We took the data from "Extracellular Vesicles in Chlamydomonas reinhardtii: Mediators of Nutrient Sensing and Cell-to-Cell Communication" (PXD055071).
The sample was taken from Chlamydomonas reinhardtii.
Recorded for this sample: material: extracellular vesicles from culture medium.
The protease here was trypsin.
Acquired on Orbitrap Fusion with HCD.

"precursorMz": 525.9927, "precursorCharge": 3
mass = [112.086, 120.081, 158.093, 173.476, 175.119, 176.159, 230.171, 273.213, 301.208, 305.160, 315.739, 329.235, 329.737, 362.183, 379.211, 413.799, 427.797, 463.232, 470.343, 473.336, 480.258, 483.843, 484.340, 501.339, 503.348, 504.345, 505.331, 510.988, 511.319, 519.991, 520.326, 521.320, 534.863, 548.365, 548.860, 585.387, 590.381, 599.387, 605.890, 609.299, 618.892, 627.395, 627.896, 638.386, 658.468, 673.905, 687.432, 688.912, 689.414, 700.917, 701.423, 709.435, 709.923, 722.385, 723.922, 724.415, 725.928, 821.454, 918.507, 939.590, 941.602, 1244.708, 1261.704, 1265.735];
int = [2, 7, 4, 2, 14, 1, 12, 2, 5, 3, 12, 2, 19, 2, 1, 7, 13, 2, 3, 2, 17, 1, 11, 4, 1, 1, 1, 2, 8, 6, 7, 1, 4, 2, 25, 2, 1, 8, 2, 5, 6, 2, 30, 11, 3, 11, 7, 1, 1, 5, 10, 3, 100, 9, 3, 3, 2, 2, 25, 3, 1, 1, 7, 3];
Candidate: (tmt)-AK(tmt)PVIETGFR 99%
Molecular formula: C67[13C]8H124N16[15N]2O18
Calculated monoisotopic mass: 1574.9550 Da
Backbone bonds with an ion: 9 of 9
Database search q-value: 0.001
Species: Chlamydomonas reinhardtii
Identified fragments:
m/z 112.086: R-NH3 immonium
m/z 120.081: F immonium
m/z 158.093: y1-NH3
m/z 175.119: y1
m/z 230.171: cleaved tag
m/z 273.213: a1
m/z 301.208: b1
m/z 305.160: y2-NH3
m/z 329.737: b2++
m/z 362.183: y3-NH3
m/z 379.211: y3
m/z 427.797: b4++
m/z 463.232: y4-NH3
m/z 480.258: y4
m/z 484.340: b5++
m/z 519.991: precursor-H2O+++
m/z 520.326: precursor-H2O+++ isotope
m/z 548.860: b6++
m/z 590.381: b7-H2O++
m/z 599.387: b7++
m/z 609.299: y5
m/z 618.892: b8-H2O++
m/z 627.896: b8++
m/z 638.386: y9++
m/z 658.468: b2
m/z 722.385: y6
m/z 821.454: y7
m/z 918.507: y8